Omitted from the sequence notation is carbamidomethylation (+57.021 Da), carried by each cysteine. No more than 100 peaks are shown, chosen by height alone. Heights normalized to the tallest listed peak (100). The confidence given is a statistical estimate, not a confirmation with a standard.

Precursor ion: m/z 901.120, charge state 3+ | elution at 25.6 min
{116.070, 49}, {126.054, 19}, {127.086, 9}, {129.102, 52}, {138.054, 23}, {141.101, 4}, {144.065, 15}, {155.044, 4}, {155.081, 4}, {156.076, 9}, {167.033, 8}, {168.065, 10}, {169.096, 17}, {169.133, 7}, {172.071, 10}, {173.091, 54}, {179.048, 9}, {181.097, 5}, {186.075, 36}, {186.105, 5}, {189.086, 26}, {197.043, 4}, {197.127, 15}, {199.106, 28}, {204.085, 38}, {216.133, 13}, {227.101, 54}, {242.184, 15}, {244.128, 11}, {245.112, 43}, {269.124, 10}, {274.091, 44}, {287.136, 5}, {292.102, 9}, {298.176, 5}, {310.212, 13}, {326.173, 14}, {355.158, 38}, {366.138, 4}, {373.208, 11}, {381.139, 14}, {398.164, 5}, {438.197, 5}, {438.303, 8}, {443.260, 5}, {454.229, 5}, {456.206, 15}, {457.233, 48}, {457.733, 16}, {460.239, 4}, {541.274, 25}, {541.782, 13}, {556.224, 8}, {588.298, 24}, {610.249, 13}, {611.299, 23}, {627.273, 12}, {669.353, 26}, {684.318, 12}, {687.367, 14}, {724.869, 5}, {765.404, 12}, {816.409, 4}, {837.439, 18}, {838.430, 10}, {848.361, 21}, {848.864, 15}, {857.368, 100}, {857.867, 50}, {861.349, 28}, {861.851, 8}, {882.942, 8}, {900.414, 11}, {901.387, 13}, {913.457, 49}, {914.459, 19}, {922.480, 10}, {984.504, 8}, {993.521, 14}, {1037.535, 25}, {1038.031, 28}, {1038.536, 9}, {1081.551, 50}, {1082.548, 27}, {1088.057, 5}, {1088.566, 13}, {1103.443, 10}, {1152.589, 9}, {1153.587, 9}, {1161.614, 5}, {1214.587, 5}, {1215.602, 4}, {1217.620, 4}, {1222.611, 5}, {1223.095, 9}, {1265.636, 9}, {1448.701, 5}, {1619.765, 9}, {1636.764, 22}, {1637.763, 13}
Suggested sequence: GNPEQTPVLKPEEEAPAPEVGASKPE isolated at M+1
ID confidence: high, 90%
Modified residues: none | Theoretical neutral mass: 2699.3290 Da | Backbone bonds with an ion: 18 of 25 | From protein: Vitronectin (VTN, P04004) | Position in protein: 108-133 | Protein's organism: Homo sapiens | Measured neutral mass: 2700.338 Da (M+1 peak) | Residues the ladder does not order: G1-N2, P7-L9, G21-A22, P25-E26
Explained peaks:
227.101: y2-H2O
1081.551: y11
913.457: y9
457.233: y9^2
245.112: y2
355.158: int. PEQ
1038.031: y20^2 iso1
1082.548: y11 iso1
669.353: y7-H2O
1037.535: y20^2
541.274: y11^2
588.298: y6
1636.764: y16
914.459: y9 iso1
457.733: y9^2 iso1
456.206: int. PEQT
381.139: b4-NH3
687.367: y7
610.249: b6-NH3
1088.566: y21^2 iso1
1637.763: y16 iso1
310.212: int. PVL
627.273: b6
373.208: y3
172.071: b2
269.124: b3
1152.589: y12
1619.765: b15
1038.536: y20^2 iso2
1153.587: y12 iso1
882.942: y17^2
438.303: int. PVLK
984.504: y10
556.224: int. PEEEA
1161.614: b11
1088.057: y21^2
398.164: b4
454.229: int. PEVGA
298.176: int. TPV
816.409: y8
460.239: y4
155.044: b2-NH3

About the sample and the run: Derived from Homo sapiens. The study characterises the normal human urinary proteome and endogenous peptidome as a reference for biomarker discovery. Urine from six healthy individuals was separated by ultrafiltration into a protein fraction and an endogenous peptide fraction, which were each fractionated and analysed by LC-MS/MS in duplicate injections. Recorded for this sample: material: urine; clinical group: healthy; extract: endogenous peptide fraction (ultrafiltrate); fraction: fraction 6; method: LC-MS/MS, Q Exactive. Acquired with HCD fragmentation.